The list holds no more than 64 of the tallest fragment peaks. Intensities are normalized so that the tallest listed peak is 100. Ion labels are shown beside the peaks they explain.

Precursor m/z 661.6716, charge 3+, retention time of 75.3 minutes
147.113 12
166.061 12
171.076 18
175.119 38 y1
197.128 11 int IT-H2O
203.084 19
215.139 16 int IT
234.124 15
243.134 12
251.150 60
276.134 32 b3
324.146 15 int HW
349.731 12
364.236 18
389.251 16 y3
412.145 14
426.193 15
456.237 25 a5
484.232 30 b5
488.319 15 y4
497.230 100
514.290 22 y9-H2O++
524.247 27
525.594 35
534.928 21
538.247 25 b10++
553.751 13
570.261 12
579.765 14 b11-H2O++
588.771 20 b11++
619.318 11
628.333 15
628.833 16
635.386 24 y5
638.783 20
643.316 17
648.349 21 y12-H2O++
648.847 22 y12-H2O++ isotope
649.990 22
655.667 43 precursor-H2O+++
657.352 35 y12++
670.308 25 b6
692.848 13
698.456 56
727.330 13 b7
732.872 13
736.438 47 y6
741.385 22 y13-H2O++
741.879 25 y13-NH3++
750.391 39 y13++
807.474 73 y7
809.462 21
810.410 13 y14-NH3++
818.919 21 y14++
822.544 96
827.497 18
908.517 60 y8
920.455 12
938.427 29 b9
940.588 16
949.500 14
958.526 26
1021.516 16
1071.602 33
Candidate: GAFAHWGPNHTATFVITR
Match confidence: 99%
Chemical formula: C92H131N27O23
Calculated mass: 1981.9911 Da
From protein: Transient receptor potential cation channel subfamily M member 2 (NEMVEDRAFT_v1g205845, A7S2N1)

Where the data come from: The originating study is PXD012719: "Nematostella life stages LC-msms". The origin of the sample is Nematostella vectensis. Digestion was done with trypsin. The spectra come from Q Exactive, and fragmentation was by HCD.